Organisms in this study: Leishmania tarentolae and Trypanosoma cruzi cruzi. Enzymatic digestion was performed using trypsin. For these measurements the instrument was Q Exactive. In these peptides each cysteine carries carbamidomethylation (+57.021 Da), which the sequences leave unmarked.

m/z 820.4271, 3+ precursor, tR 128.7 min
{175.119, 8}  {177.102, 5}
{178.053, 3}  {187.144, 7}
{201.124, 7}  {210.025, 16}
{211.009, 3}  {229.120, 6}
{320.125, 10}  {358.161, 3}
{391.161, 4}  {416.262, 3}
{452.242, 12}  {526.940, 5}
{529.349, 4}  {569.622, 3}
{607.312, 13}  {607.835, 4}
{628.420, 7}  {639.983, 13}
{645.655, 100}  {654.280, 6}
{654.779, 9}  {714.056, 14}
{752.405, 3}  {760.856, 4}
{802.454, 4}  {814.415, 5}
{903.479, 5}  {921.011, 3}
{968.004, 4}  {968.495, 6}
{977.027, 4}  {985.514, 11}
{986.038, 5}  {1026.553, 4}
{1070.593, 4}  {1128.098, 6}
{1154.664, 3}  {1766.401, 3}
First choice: GFDAVEEIERVPLTPSGFPSRR
Chance of being right: 0.90
Could also be: none close
Mods: none
Formula: C109H171N31O34
Error: -0.4 ppm
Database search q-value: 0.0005
Observed mass: 2458.259 Da
Marked peaks:
- 714.056: y19+++
- 452.242: y8++
- 985.514: y17++
- 320.125: b3+
- 175.119: y1+
- 1128.098: y20++
- 177.102: a2+
- 903.479: y8+
- 814.415: precursor-H2O+++
- 607.835: y11++
- 977.027: y17-NH3++
- 391.161: b4+
- 1070.593: y19++
- 1026.553: y18-NH3++
- 358.161: internal VEE
- 921.011: y16++